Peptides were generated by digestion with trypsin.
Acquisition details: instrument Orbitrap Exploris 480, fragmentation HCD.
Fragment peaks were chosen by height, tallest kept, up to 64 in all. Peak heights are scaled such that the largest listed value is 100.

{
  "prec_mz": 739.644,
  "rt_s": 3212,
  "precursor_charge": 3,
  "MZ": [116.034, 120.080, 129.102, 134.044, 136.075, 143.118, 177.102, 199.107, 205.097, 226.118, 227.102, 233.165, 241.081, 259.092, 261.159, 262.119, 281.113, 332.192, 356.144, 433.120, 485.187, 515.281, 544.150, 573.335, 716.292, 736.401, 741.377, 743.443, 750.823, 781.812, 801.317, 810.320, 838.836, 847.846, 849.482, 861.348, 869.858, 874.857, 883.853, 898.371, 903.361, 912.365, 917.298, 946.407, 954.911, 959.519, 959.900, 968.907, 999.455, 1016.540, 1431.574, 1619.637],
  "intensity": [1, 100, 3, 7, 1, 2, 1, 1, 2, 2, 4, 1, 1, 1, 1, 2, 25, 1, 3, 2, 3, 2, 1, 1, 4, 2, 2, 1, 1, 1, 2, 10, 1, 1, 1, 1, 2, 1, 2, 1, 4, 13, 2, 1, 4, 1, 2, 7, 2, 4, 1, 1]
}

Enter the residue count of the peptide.
Peptide length = 19 residues.

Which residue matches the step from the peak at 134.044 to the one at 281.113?
That is a gap of 147.069, so it matches phenylalanine (F) (residue mass 147.068).

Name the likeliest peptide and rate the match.
#1 KKEEPEEESDDDMGFGLFD: 99%

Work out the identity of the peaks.
116.034 y1-H2O; 120.080 F immonium; 129.102 b2++; 134.044 y1; 177.102 int. GF-CO; 199.107 int. EP-CO; 205.097 int. GF; 227.102 int. EP; 233.165 int. LF-CO; 241.081 int. EE-H2O; 259.092 int. EE; 261.159 int. LF; 262.119 int. GFG; 281.113 y2; 356.144 int. EEP; 433.120 int. SDDD; 485.187 int. EEPE; 515.281 b4; 716.292 b12++; 741.377 b6; 781.812 b13++; 801.317 b14-H2O++; 810.320 b14++; 874.857 b15-H2O++; 883.853 b15++; 903.361 b16-H2O++; 912.365 b16++; 959.900 b17-H2O++; 968.907 b17++; 999.455 b8; 1431.574 b12; 1619.637 b14

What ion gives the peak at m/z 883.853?
m/z 883.853: b15++, the first 15 residues (KKEEPEEESDDDMGF), charge 2+.

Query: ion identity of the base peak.
At m/z 120.080 the ion is F immonium, which denotes the immonium ion of phenylalanine.